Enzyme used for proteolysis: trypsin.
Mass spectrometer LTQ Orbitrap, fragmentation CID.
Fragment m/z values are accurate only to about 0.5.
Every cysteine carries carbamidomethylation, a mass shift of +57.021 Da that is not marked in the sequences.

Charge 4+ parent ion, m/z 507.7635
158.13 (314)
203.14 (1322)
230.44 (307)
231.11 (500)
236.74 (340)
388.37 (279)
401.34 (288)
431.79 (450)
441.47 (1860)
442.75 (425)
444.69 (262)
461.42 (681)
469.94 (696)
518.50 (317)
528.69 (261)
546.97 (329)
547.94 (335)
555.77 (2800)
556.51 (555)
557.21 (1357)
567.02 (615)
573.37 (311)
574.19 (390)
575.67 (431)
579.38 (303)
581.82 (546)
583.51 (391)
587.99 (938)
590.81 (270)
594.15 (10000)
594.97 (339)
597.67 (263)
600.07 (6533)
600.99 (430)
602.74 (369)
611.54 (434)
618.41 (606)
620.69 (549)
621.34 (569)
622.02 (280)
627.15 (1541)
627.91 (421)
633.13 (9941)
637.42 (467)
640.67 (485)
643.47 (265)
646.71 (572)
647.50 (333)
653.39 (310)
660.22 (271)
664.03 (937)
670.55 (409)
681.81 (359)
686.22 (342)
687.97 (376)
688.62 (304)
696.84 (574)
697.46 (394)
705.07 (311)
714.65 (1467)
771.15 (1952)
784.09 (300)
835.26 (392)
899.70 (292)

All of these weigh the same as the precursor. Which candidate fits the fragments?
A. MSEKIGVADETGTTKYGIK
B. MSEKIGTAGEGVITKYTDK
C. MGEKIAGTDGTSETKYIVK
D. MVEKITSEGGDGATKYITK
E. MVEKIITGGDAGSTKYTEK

Answer: D
Count of matched b and y ions: 8 for A, 8 for B, 7 for C, 20 for D and 10 for E.

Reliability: almost certain
Fragment annotation:
441.47	y(8)++
555.77	y(11)++
664.03	y(13)++
714.65	y(14)++
771.15	y(15)++
557.21	y(16)+++
600.07	y(17)+++
633.13	y(18)+++
627.15	y(18)-H2O+++
203.14	a(2)